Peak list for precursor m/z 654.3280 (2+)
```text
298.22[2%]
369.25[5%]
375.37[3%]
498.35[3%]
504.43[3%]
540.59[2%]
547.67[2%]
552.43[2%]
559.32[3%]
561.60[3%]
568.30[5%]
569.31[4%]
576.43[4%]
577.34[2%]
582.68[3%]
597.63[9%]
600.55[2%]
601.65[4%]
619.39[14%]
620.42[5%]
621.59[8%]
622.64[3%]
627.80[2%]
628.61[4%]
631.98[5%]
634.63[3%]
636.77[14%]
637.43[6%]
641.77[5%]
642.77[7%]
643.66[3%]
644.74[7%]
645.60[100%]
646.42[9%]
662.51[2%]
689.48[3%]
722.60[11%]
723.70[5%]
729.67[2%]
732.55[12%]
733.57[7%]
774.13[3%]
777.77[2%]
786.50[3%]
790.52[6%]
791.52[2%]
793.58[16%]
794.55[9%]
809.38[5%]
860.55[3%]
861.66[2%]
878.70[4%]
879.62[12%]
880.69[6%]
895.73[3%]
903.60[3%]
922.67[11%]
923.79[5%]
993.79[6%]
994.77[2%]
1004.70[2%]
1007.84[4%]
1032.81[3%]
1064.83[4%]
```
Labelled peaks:
mz,ion
645.60,p-H2O^2+
793.58,y7
922.67,y8
722.60,y6
794.55,y7 iso1
621.59,y5
723.70,y6 iso1
923.79,y8 iso1
568.30,b6-H2O
369.25,b4-NH3
622.64,y5 iso1
498.35,b5-NH3
298.22,b3-NH3
Best hit: QDAAEATFEVVK (99%)
Mods: none
Monoisotopic mass: 1306.6405 Da
Precursor mass error: +0.7 ppm
Intensity explained: 44%
Bond coverage: 4 of 11
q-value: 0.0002
Neutral mass: 1306.641 Da

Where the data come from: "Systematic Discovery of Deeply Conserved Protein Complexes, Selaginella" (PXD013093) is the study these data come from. organism=Selaginella moellendorffii. The sample: run type: fraction series; material: green tissue; extract: native protein extract, size exclusion chromatography; fraction: SEC fraction 04. The protease used was trypsin. Instrument for these spectra: Orbitrap Fusion Lumos. Low-resolution MS/MS; allow 0.5 m/z on fragment masses.